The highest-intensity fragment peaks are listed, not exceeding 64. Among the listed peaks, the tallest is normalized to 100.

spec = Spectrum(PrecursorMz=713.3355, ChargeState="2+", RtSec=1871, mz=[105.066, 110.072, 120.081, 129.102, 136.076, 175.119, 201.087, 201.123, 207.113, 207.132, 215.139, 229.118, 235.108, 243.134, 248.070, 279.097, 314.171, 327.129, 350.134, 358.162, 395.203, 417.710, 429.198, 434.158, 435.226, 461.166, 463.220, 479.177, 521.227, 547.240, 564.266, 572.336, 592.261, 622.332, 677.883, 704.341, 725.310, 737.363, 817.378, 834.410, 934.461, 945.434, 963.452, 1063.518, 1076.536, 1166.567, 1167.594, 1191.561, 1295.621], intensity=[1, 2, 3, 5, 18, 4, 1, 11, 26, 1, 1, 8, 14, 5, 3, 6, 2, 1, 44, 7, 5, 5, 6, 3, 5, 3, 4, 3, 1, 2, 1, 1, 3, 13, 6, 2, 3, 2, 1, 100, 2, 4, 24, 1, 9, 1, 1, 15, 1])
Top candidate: AYDLEPDNIGYR 0.99
Mods: none; Elemental formula: C63H92N16O22; Monoisotopic mass: 1424.6572 Da; Error: -0.5 ppm; Share of listed intensity explained: 86%; Backbone bonds with an ion: 8 of 11; Measured neutral mass: 1424.656 Da; Residues the ladder does not order: A1-Y2, N8-I9, G10-Y11
Peak annotations:
ion	m/z
imm Y	136.08
y(1)	175.12
internal DL-CO	201.12
a(2)	207.11
internal LE-CO	215.14
internal DL	229.12
b(2)	235.11
internal LE	243.13
internal YD	279.10
internal PDN	327.13
b(3)	350.13
internal DLE	358.16
y(3)	395.20
y(7)++	417.71
a(4)	435.23
b(4)	463.22
internal YDLE	521.23
a(5)	564.27
b(5)	592.26
y(5)	622.33
y(6)	737.36
y(7)-NH3	817.38
y(7)	834.41
y(8)-H2O	945.43
y(8)	963.45
y(9)	1076.54
y(10)	1191.56

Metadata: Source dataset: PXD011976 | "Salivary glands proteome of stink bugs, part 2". Species of origin: Nezara viridula. Recorded for this sample: material: salivary glands; sex and stage: mature female; extract: soluble protein extract, trypsin digest. The proteins were cleaved with trypsin. Spectra from Q Exactive Plus.